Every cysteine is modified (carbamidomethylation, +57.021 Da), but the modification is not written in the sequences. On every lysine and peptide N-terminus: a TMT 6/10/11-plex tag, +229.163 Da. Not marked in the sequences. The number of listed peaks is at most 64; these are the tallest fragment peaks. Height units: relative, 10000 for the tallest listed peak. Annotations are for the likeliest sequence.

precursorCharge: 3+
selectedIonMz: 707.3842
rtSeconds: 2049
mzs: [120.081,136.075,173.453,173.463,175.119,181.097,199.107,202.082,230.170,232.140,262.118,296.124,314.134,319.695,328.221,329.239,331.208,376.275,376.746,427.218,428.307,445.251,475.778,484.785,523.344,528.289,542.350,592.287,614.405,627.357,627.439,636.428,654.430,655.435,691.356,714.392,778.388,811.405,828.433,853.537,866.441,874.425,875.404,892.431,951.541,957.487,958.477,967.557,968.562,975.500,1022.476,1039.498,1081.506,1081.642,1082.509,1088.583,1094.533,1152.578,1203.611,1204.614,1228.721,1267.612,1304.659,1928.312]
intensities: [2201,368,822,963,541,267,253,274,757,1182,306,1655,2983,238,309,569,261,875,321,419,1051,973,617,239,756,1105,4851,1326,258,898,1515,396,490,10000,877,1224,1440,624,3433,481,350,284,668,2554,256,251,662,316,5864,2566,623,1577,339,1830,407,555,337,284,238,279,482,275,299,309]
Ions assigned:
* 655.435 = b4
* 968.562 = b7
* 542.350 = b3
* 828.433 = y8-CH4SO
* 314.134 = PTD internal
* 975.500 = y9-CH4SO
* 892.431 = y8
* 120.081 = F immonium
* 1081.642 = b8
* 296.124 = PTD-H2O internal
* 1039.498 = y9
* 627.439 = a4
* 778.388 = y7
* 592.287 = y5
* 714.392 = y7-CH4SO
* 232.140 = y2
* 528.289 = y5-CH4SO
* 428.307 = b2
* 445.251 = y4
* 627.357 = y6-CH4SO
* 691.356 = y6
* 230.170 = whole tag
* 875.404 = y8-NH3
* 1022.476 = y9-NH3
* 329.239 = b1
* 1088.583 = y10-CH4SO
* 175.119 = y1
* 1228.721 = b9
* 853.537 = b6
* 427.218 = LPTD internal
* 262.118 = FN internal
* 1304.659 = y12-CH4SO
* 874.425 = y8-H2O
* 1152.578 = y10
* 1204.614 = y11-CH4SO 13C
* 1267.612 = y11
* 202.082 = NS internal
* 181.097 = PT-H2O internal
* 331.208 = y3
* 951.541 = b7-NH3
* 199.107 = PT internal
* 1203.611 = y11-CH4SO
Candidate: VVNLPTDLFNSVM[Oxidation]NVGR [high, 99%]
Modifications: oxidation on M13
Theoretical neutral mass: 2119.1299 Da
Error: +0.4 ppm
Matched intensity: 85%
Bond coverage: 15 of 16
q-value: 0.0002
Order not fixed by the main ion series: P5-T6

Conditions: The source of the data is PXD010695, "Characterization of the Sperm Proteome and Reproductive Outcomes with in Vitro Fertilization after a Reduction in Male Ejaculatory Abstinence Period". The sample was prepared from Homo sapiens. Sample details: material: sperm from semen; clinical group: normal. Protease used: trypsin. Data were collected with HCD fragmentation on Orbitrap Fusion.